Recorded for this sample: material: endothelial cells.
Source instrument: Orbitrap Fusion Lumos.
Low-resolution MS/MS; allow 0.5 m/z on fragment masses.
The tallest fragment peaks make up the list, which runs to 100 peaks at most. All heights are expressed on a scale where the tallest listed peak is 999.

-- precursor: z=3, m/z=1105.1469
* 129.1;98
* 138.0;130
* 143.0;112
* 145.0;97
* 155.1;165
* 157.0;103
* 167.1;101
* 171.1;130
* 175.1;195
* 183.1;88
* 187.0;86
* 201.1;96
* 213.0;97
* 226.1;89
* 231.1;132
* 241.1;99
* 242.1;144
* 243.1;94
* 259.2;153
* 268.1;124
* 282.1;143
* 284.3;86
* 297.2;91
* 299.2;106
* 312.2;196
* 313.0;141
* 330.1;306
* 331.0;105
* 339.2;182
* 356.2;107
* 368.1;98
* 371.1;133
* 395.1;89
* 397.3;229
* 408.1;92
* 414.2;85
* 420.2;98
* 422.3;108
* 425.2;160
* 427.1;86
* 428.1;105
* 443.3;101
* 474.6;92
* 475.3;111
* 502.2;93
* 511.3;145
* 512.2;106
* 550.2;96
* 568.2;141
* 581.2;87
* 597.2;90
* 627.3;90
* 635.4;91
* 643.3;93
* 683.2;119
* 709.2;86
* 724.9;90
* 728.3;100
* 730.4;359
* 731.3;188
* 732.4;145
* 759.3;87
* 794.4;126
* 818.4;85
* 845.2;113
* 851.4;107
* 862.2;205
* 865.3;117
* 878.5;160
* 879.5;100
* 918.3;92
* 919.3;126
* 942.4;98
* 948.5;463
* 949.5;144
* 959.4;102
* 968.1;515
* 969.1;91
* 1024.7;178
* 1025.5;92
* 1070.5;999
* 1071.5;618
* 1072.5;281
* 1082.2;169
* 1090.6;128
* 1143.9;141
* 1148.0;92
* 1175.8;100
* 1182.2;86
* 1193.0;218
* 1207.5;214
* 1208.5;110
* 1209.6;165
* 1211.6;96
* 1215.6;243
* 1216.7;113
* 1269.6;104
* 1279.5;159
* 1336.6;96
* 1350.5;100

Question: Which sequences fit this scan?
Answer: EEALQNIS(+79.97)ADDLPDSASQAAHPQDSAFSYR
Confidence in the match: 0.99

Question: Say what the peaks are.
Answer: 175.1 (y1); 425.2 (y3); 643.3 (y5); 730.4 (y6); 1070.5 (y9); 1207.5 (y10); 818.4 (y15 2+); 862.2 (y16 2+); 968.1 (y18 2+); 1024.7 (y19 2+); 1082.2 (y20 2+); 259.2 (b2); 330.1 (b3); 443.3 (b4); 241.1 (b2-H2O); 312.2 (b3-H2O); 231.1 (a2); 919.3 (y17 2+ or b17 2+); 731.3 (y6 M+1); 1071.5 (y9 M+1); 1208.5 (y10 M+1)

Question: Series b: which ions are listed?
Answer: b2, b3 and b4.

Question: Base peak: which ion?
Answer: The ion y9 accounts for m/z 1070.5: the last 9 residues (PQDSAFSYR), charge 1+.

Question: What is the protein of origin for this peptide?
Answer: GTPase-activating protein and VPS9 domain-containing protein 1 (Gapvd1, Q6PAR5), residues 1069 to 1098.

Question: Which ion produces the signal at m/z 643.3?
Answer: m/z 643.3: y5, the last 5 residues (AFSYR), charge 1+.